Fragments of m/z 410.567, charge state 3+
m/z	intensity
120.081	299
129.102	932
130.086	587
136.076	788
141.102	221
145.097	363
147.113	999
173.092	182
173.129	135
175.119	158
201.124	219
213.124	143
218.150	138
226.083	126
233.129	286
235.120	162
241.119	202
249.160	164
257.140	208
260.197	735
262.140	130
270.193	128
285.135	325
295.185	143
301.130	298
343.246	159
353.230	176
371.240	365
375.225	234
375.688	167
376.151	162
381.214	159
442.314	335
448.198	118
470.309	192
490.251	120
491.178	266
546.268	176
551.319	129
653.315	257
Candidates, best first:
#1 RLTVENQELK [0.99]
Mods: none; Calculated mass: 1228.6776 Da; Cleavages seen: 5 of 9; Source protein: Hep/Hag repeat protein (HMPREF0397_0351, D5RAW6); Protein positions: 466-475; Taxon: Fusobacterium nucleatum; Neutral mass: 1228.679 Da; Stretches of unproven order: R1-L2, E5-E8
Ion assignments:
147.11,y(1)
129.10,y(1)-H2O
260.20,y(2)
130.09,y(1)-NH3
371.24,b(3)
442.31,a(4)
470.31,b(4)
353.23,b(3)-H2O
343.25,a(3)
270.19,b(2)

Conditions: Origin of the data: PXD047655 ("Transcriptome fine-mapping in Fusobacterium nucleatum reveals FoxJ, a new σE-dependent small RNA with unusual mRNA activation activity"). This sample is of Fusobacterium nucleatum subsp. nucleatum ATCC 23726 origin. The sample: strain: ATCC 23726; material: cells; genome: NZ_CP028109.1. Digested with trypsin. How were the spectra acquired? On Orbitrap Fusion, using HCD.